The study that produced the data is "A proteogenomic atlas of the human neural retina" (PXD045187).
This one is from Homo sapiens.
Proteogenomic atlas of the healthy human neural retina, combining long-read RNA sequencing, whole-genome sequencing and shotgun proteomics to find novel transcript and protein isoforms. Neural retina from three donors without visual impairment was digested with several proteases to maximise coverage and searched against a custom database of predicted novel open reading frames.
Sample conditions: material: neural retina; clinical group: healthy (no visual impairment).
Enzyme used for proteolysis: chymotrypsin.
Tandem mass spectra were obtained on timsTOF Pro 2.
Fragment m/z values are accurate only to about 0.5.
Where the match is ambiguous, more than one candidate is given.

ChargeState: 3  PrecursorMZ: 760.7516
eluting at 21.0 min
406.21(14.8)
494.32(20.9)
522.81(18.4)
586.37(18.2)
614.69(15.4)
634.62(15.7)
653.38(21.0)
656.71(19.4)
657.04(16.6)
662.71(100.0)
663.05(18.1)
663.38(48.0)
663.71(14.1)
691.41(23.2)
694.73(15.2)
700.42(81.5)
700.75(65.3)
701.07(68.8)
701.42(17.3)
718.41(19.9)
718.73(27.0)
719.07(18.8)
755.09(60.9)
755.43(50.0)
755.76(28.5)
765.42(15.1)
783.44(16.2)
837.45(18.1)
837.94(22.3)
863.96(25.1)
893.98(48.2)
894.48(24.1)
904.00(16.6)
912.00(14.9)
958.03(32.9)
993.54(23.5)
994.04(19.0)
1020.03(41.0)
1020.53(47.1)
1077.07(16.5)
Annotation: 494.32: y4; 719.07: y13²⁺; 783.44: y14²⁺; 912.00: y16²⁺; 1020.53: y18²⁺; 1077.07: y19²⁺; 586.37: b5; 765.42: b13²⁺; 837.45: b15²⁺; 893.98: b16²⁺; 958.03: b17²⁺; 993.54: b18²⁺; 662.71: b18³⁺; 700.42: b19³⁺; 522.81: b9²⁺ or y14³⁺; 755.09: precursor-H2O³⁺
Top hit: KISEKEEVTTREVSGIKALY
Est. probability: 99%
PTMs: none; Molecular formula: C100H170N26O34; Bonds covered: 12 of 19; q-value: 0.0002; Observed mass: 2279.233 Da; Stretches of unproven order: S3-E4, V8-V13, S14-G15